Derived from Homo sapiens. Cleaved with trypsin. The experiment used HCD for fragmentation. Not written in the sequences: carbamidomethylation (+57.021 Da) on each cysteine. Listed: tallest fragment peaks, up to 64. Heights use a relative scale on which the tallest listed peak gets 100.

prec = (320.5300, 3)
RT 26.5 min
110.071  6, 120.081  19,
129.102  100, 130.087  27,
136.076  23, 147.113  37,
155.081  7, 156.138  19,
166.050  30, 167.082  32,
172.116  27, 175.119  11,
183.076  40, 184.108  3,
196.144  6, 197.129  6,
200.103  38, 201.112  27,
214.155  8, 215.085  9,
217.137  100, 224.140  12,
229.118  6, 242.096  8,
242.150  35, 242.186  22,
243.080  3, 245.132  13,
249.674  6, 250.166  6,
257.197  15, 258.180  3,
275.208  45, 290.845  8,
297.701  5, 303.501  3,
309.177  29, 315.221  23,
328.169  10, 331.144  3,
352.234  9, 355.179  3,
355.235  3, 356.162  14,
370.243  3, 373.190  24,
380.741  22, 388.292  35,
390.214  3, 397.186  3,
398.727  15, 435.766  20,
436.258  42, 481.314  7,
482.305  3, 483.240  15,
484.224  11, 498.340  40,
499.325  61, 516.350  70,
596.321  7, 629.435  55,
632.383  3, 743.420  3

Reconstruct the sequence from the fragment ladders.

The precursor has m/z 320.5300 and charge 3+, which gives a neutral mass of 958.568 Da.

Reading from the C-terminal end, the y series starts at water plus a proton (19.018):
y1 147.113: +128.095 = K
y2 275.208: +128.095 = K
y3 388.292: +113.084 = L/I
y4 516.350: +128.058 = Q
y5 629.435: +113.085 = L/I
Gap between the last y ion and the whole peptide (MH+): 330.14 = a gap that this step does not resolve

b ladder, read from the N-terminal end, beginning with a proton (1.007):
b2 200.103: +199.096 = possibly A + Q
b3 331.144: +131.041 = M

These singly charged ions give only part of the sequence: [gap 199.096]MLQLKK. L = Leu or Ile.

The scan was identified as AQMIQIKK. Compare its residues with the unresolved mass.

199.096 = AQ (calculated 199.096)
Its calculated mass is 958.563 Da, and the precursor gives 958.568.

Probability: 99%
Ion assignments:
- y(1)-H2O+, 129.10
- MI-CO internal, 217.14
- y(4)+, 516.35
- y(4)-NH3+, 499.33
- y(5)+, 629.44
- y(2)+, 275.21
- y(7)-NH3++, 436.26
- b(2)-NH3+, 183.08
- y(4)-H2O+, 498.34
- b(2)+, 200.10
- y(1)+, 147.11
- y(3)+, 388.29
- IQ internal, 242.15
- y(1)-NH3+, 130.09
- QMI internal, 373.19
- y(5)++, 315.22
- y(6)++, 380.74
- IK internal, 242.19
- b(7)-NH3++, 398.73
- y(2)-H2O+, 257.20
- MI internal, 245.13
- IQ-CO internal, 214.16
- y(4)-NH3++, 250.17
- QIK internal, 370.24
- b(3)+, 331.14
- y(2)-NH3+, 258.18
- IQI internal, 355.24